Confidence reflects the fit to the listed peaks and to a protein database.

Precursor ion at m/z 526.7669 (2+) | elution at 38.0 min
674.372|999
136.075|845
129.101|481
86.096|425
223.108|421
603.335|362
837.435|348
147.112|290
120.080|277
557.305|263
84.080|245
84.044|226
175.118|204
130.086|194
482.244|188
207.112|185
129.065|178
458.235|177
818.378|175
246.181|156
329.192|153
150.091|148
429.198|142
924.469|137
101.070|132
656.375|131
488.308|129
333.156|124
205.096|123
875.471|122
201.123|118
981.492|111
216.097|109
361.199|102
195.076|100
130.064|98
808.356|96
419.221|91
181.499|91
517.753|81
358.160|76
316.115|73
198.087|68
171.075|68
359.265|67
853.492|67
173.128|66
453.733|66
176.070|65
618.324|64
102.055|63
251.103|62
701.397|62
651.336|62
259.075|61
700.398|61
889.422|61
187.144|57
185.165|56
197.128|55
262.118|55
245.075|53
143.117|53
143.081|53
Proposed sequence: AGSYADELVK
Match confidence: very strong
Share of listed intensity explained: 64%
Backbone bonds with an ion: 9 of 9
Precursor neutral mass: 1051.519 Da
Order not fixed by the main ion series: none
Interpreted peaks: imm. E-H2O = 84.04; imm. K-NH3 = 84.08; imm. L/I = 86.10; a2 = 101.07; imm. E = 102.06; b2 = 129.07; y1-H2O = 129.10; y1-NH3 = 130.09; imm. Y = 136.08; y1 = 147.11; b3-H2O = 198.09; b3 = 216.10; internal SY-CO = 223.11; internal DE = 245.08; y2 = 246.18; internal SY = 251.10; internal ADE = 316.12; internal DEL = 358.16; y3 = 359.27; y7++ = 419.22; internal ADEL = 429.20; y8-H2O++ = 453.73; y9-H2O++ = 482.24; y4 = 488.31; y5 = 603.34; y6 = 674.37; y7 = 837.44; y8 = 924.47; y9 = 981.49

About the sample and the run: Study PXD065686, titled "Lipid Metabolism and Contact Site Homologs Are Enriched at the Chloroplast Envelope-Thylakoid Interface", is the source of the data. Organism(s): Lathyrus oleraceus. Experimental condition: material: chloroplast membrane fraction; extract: sucrose gradient membrane fraction, in-gel tryptic digest. The digest was prepared with trypsin. Source instrument: Orbitrap Eclipse.